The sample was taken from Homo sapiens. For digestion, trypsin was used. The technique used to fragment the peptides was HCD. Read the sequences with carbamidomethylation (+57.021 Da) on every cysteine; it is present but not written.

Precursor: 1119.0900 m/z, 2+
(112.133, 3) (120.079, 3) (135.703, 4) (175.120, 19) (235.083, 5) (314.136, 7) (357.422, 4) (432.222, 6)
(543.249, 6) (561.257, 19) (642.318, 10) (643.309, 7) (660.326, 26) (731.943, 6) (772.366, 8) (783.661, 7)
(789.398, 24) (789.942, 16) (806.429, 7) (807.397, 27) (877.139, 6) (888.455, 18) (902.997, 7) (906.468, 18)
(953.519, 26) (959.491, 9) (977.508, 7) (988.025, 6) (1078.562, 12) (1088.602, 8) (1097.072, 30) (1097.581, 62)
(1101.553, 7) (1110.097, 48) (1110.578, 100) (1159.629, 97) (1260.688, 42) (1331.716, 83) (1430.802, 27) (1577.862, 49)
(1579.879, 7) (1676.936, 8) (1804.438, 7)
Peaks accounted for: 175.120 is y1; 432.222 is y3; 806.429 is y6; 1159.629 is y9; 1260.688 is y10; 1331.716 is y11; 1430.802 is y12; 1577.862 is y13; 1676.936 is y14; 902.997 is y15(2+); 953.519 is y16(2+); 561.257 is b5; 660.326 is b6; 807.397 is b7; 906.468 is b8; 977.508 is b9; 1078.562 is b10; 789.398 is y6-NH3; 314.136 is b3-H2O; 543.249 is b5-H2O; 642.318 is b6-H2O; 643.309 is b6-NH3; 888.455 is b8-H2O; 959.491 is b9-H2O; 1110.097 is parent-H2O(2+); 1110.578 is parent-NH3(2+); 120.079 is imm(F)
Peptide: TTETQVFVATPQKNFLQER
Match probability: 99%
Mods: none
Molecular formula: C99H157N27O32
Source protein: Histidine--tRNA ligase, mitochondrial (HARS2, P49590)
Residues: 407-425
Protein's organism: Homo sapiens
Neutral mass: 2236.165 Da
Order not shown by the fragments: T1-E3, P11-K13, N14-L16, Q17-E18